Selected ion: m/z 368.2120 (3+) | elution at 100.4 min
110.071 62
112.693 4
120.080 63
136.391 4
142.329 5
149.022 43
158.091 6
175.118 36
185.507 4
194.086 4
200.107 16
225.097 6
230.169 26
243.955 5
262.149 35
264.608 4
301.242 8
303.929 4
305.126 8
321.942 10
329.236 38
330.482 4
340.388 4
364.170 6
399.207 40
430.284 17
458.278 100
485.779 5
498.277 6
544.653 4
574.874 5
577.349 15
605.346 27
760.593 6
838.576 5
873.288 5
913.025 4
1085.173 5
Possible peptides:
* [+229.1629]-VEFVHSR, 0.99
Mods: a TMT 6/10/11-plex tag on the N-terminus | Mass error: +0.7 ppm | Intensity explained: 77% | Cleavages seen: 6 of 6 | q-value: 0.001
Annotation: y1 (175.118), y2 (262.149), y3 (399.207), y3^2 (200.107), y4 (498.277), b1 (329.236), b2 (458.278), b3 (605.346), y1-17 (158.091), a1 (301.242), a2 (430.284), a3 (577.349), internal-HS (225.097), Imm-H (110.071), Imm-F (120.080), cleaved tag (230.169)

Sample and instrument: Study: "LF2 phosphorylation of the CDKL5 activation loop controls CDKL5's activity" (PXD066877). This sample is of Chlamydomonas reinhardtii origin. Experimental condition: method: TMT 6-plex, Q Exactive Plus. Proteins were proteolysed with trypsin. Fragmentation: HCD.